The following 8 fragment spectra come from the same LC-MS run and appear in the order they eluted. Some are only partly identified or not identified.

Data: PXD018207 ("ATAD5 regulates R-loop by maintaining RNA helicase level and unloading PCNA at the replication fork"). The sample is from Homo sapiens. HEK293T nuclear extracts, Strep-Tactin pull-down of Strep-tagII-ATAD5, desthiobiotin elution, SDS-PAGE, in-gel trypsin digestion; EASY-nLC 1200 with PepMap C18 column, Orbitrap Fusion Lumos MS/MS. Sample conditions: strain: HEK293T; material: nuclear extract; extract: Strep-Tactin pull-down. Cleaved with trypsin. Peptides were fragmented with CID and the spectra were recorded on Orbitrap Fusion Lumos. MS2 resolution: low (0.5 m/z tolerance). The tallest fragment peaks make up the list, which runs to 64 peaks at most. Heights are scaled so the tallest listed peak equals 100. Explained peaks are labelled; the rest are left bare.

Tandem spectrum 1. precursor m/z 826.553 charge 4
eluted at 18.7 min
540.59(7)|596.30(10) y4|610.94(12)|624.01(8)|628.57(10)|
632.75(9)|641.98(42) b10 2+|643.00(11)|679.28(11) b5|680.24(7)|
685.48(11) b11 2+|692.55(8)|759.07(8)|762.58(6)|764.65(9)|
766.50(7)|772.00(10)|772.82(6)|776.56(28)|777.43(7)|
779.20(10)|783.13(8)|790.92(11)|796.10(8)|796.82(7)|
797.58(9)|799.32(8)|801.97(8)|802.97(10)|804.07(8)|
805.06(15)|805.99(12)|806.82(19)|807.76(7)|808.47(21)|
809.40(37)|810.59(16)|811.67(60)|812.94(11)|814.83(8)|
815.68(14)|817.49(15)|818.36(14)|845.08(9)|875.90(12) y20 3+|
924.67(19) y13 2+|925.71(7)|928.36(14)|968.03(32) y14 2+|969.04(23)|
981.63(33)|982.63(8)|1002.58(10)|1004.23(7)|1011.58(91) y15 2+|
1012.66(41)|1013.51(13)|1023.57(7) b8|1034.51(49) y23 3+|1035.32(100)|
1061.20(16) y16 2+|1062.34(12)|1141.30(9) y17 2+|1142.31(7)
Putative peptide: TTC[Carbamidomethyl]C[Carbamidomethyl]RPSC[Carbamidomethyl]C[Carbamidomethyl]VSSC[Carbamidomethyl]C[Carbamidomethyl]RPQC[Carbamidomethyl]C[Carbamidomethyl]Q[Deamidated]TTC[Carbamidomethyl]C[Carbamidomethyl]R, 0.20 / TTC[Carbamidomethyl]C[Carbamidomethyl]RPSC[Carbamidomethyl]C[Carbamidomethyl]VSSC[Carbamidomethyl]C[Carbamidomethyl]RPQ[Deamidated]C[Carbamidomethyl]C[Carbamidomethyl]QTTC[Carbamidomethyl]C[Carbamidomethyl]R, 0.15 / anything else, 0.65
Observed mass: 3302.183 Da

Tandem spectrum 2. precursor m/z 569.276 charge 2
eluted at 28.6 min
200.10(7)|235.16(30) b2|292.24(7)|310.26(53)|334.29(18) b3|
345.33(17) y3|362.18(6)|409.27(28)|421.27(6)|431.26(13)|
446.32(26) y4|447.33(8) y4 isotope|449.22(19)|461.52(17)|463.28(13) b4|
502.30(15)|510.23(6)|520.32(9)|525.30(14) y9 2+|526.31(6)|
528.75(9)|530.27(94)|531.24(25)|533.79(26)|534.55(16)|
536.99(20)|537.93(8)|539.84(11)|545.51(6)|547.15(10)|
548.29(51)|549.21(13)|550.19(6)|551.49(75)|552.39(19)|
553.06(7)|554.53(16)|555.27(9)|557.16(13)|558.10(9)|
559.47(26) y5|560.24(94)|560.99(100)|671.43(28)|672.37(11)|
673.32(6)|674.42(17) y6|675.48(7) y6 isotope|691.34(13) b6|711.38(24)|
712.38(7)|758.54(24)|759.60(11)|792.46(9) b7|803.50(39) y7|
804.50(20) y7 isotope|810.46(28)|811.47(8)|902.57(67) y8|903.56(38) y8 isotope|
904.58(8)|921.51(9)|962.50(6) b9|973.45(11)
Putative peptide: SM[Oxidation]VEDITGLR isolated at M+1, 0.90
Observed mass: 1136.537 Da (M+1 peak)

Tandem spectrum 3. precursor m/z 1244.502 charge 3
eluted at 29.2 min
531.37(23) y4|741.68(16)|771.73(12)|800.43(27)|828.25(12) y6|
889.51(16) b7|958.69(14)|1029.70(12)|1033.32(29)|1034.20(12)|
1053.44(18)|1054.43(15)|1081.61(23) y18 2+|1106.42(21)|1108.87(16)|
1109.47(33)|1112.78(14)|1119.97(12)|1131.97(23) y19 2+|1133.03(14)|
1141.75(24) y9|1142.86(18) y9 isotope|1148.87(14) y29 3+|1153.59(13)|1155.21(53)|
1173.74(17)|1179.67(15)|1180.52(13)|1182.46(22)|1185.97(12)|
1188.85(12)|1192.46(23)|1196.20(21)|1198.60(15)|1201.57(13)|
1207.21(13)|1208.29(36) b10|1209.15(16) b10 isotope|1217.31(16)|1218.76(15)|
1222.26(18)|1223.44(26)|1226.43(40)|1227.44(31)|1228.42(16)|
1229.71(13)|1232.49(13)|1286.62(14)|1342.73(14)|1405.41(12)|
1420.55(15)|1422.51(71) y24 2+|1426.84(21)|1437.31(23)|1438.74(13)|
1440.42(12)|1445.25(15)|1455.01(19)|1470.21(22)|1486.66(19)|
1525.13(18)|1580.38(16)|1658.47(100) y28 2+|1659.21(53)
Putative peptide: C[Carbamidomethyl]QQPSC[Carbamidomethyl]QPAC[Trioxidation]C[Carbamidomethyl]TTSC[Carbamidomethyl]C[Carbamidomethyl]RPSSSVSLLC[Carbamidomethyl]HPVC[Carbamidomethyl]R, 0.35 / anything else, 0.65
Observed mass: 3730.484 Da

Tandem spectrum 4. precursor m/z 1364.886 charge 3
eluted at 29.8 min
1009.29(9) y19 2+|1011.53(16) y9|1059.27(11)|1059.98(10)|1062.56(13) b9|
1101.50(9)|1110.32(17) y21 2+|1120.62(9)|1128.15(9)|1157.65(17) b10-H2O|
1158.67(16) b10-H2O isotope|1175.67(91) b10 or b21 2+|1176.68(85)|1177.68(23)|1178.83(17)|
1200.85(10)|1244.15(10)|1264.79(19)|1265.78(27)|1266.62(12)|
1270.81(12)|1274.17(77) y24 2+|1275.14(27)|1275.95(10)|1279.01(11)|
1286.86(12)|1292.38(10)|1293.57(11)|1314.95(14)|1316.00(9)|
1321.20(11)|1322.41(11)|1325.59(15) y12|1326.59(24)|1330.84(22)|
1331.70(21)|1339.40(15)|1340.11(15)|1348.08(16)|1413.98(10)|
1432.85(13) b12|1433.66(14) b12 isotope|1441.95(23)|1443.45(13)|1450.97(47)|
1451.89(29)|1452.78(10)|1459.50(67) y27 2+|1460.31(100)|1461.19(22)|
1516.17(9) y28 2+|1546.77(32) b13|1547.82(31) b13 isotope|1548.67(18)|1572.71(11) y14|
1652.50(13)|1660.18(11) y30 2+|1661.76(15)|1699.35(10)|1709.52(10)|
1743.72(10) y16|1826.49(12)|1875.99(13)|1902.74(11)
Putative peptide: SLLESEDC[Carbamidomethyl]KLPC[Carbamidomethyl]NPC[Carbamidomethyl]ATTN[Deamidated]ASGNSC[Carbamidomethyl]GPC[Carbamidomethyl]GTSQKGC[Carbamidomethyl]C[Carbamidomethyl]N, 0.45 / SLLESEDC[Carbamidomethyl]KLPC[Carbamidomethyl]NPC[Carbamidomethyl]ATTNASGN[Deamidated]SC[Carbamidomethyl]GPC[Carbamidomethyl]GTSQKGC[Carbamidomethyl]C[Carbamidomethyl]N, 0.25 / anything else, 0.30
Observed mass: 4091.636 Da

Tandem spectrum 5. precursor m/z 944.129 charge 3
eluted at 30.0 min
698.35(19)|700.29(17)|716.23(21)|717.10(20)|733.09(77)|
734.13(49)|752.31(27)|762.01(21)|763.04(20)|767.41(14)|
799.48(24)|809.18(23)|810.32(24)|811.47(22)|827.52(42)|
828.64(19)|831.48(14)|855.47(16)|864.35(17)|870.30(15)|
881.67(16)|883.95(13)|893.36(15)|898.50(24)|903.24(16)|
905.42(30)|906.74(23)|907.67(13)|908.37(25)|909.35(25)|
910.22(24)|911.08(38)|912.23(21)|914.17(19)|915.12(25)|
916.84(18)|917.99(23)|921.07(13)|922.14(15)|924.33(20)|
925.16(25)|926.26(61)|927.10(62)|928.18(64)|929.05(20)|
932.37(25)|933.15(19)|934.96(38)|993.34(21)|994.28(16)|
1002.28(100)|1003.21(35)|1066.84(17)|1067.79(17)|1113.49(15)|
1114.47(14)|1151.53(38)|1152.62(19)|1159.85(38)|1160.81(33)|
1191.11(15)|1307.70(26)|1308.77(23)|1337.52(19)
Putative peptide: none found
Observed mass: 2829.365 Da

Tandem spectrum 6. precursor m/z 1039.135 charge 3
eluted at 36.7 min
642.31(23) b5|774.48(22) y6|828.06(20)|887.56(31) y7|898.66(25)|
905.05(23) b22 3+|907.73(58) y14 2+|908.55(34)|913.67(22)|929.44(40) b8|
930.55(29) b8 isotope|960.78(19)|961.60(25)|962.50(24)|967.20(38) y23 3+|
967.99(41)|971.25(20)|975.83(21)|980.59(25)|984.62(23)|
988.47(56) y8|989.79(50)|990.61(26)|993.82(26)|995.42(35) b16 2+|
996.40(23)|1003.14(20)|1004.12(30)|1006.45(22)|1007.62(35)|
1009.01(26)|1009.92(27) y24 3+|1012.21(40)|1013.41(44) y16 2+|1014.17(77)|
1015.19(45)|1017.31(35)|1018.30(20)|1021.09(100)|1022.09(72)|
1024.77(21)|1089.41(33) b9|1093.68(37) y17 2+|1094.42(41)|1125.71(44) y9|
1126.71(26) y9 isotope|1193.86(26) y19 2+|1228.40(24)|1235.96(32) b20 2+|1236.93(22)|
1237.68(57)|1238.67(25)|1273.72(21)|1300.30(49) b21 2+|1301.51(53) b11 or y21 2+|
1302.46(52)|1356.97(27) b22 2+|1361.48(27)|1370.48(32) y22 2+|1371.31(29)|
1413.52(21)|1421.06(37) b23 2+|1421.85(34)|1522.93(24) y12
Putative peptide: SKC[Carbamidomethyl]HESTVC[Carbamidomethyl]PDYQSYFHTIEELQQK isolated at M+1, 0.60 / SKC[Carbamidomethyl]HESTVC[Carbamidomethyl]PDYQ[Deamidated]SYFHTIEELQQK, 0.25 / anything else, 0.15
Observed mass: 3114.383 Da (M+1 peak)

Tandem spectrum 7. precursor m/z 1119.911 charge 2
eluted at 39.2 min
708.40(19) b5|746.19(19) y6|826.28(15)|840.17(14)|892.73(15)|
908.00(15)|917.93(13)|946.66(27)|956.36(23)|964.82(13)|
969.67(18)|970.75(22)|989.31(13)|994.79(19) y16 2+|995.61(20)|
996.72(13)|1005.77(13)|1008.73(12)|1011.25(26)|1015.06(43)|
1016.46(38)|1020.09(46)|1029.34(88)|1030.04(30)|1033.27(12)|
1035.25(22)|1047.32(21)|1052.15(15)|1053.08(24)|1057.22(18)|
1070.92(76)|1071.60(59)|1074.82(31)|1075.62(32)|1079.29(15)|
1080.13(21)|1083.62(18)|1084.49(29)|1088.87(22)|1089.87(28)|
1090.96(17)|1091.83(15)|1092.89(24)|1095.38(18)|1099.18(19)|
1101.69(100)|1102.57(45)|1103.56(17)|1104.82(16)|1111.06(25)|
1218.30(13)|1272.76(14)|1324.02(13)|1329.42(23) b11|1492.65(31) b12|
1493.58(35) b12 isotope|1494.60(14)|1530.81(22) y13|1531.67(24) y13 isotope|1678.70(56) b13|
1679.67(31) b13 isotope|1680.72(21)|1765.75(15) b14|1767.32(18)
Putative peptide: YSC[Carbamidomethyl]C[Carbamidomethyl]HPSC[Carbamidomethyl]YGGYWSSGFY isolated at M+1, 0.99
Observed mass: 2237.807 Da (M+1 peak)

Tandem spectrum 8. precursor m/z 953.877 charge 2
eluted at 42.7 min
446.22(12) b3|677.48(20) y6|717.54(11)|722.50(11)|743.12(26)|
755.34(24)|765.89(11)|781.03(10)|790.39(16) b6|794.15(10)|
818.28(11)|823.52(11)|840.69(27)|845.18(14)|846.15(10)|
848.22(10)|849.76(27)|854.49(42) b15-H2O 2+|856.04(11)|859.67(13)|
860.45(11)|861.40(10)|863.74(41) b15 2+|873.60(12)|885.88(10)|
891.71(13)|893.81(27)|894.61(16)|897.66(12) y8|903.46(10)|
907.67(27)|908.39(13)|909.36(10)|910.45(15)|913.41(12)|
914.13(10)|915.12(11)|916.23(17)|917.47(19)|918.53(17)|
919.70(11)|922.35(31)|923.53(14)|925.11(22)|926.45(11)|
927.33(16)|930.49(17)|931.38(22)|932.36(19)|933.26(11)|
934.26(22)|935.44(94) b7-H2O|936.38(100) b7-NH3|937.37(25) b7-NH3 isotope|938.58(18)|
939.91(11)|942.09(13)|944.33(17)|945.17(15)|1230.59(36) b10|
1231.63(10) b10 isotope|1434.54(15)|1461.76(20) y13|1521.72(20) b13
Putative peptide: [Acetyl]-SC[Carbamidomethyl]RPSC[Carbamidomethyl]YGGYGFSGFY, 0.90
Observed mass: 1905.739 Da